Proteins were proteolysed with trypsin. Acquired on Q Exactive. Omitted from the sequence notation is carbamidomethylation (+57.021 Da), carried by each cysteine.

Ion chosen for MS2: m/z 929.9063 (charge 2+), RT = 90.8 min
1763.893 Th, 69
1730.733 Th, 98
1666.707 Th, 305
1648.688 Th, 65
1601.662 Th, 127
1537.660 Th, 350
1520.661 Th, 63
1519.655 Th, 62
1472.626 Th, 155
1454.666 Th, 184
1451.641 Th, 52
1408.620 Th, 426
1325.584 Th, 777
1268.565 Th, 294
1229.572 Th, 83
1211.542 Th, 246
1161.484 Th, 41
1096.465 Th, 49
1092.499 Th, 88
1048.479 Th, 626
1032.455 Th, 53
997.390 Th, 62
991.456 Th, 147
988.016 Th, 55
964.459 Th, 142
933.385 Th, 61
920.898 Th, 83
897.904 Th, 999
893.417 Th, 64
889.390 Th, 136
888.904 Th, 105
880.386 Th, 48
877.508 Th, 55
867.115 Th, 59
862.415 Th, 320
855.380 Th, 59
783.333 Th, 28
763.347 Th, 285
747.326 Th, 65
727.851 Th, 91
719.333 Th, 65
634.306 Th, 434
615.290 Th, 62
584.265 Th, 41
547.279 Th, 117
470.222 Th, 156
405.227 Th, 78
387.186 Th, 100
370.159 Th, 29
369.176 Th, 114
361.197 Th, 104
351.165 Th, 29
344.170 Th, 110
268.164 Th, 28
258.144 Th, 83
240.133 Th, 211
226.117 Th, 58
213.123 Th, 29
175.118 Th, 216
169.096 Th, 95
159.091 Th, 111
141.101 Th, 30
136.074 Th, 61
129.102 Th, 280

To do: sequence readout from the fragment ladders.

Precursor m/z = 929.9063, charge = 2+, neutral mass = 1857.798 Da.

y ions in order from the C-terminus, measured from water plus a proton (19.018):
y1 175.118: +156.100 = R
y2 361.197: +186.079 = W
y3 547.279: +186.082 = W
y4 634.306: +87.027 = S
y5 763.347: +129.041 = E
y6 862.415: +99.068 = V
y7 991.456: +129.041 = E
y8 1048.479: +57.023 = G
y9 1211.542: +163.063 = Y
y10 1268.565: +57.023 = G
y11 1325.584: +57.019 = G
y12 1472.626: +147.042 = M(+15.99)
y13 1601.662: +129.036 = E
Last y ion to whole peptide (MH+): 257.14 = perhaps E + K, or R + T (order unknown)

The b ions, taken from the N-terminus, build up from a proton (1.007):
b2 258.144: +257.137 = perhaps E + K, or R + T (order unknown)
b3 387.186: +129.042 = E
b(n) 997.390: +610.204 = residues left unassigned
b(n) 1096.465: +99.075 = V

From these steps alone: [257.137]EM[Oxidation]GGYGEVESWWR.

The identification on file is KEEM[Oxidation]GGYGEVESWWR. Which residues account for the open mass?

KE accounts for the 257.137 gap (calc. 257.138).
The whole peptide comes to 1857.799 Da, against 1857.798 measured.

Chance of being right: 99%
Peaks accounted for:
175.118,y1
361.197,y2
547.279,y3
634.306,y4
763.347,y5
862.415,y6
991.456,y7
1048.479,y8
1211.542,y9
1268.565,y10
1325.584,y11
1472.626,y12
1601.662,y13
258.144,b2
387.186,b3
997.390,b9
1096.465,b10
344.170,y2-NH3
1408.620,y12-CH4SO
1537.660,y13-CH4SO
1666.707,y14-CH4SO
240.133,b2-H2O
369.176,b3-H2O
370.159,b3-NH3
470.222,b4-CH4SO
584.265,b6-CH4SO
747.326,b7-CH4SO
1032.455,b10-CH4SO
897.904,precursor-CH4SO++
920.898,precursor-H2O++
136.074,Imm-Y
159.091,Imm-W